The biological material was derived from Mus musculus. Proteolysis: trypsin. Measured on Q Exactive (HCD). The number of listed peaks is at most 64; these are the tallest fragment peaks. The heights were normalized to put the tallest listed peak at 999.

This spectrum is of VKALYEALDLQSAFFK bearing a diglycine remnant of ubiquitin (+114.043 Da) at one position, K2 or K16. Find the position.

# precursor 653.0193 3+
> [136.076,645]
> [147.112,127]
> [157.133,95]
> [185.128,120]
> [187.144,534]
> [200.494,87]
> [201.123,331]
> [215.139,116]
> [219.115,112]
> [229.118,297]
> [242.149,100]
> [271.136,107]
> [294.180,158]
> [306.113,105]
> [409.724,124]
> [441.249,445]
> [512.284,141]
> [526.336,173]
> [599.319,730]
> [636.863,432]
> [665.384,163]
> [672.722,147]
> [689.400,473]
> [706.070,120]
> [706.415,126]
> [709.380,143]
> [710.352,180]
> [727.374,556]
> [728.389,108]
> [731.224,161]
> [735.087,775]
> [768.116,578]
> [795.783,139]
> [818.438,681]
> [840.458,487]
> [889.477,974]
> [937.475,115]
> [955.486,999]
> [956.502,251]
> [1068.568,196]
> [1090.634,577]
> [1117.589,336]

Localized to K2: VK(+114.04)ALYEALDLQSAFFK. When tested against y5 at 599.319, b7 at 889.477 and y8 at 955.486, the placement at K2 holds and the placement at K16 does not.

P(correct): 99%
Peak identities:
- y1, 147.112
- y2, 294.180
- y3, 441.249
- y4, 512.284
- y5, 599.319
- y6, 727.374
- y7, 840.458
- y8, 955.486
- y9, 1068.568
- b4, 526.336
- b5, 689.400
- b6, 818.438
- b6^2+, 409.724
- b7, 889.477
- b9, 1117.589
- y6-17, 710.352
- y8-18, 937.475
- int(AL-28), 157.133
- int(AL), 185.128
- int(LD-28), 201.123
- int(LD), 229.118
- int(LQ), 242.149
- Y immonium, 136.076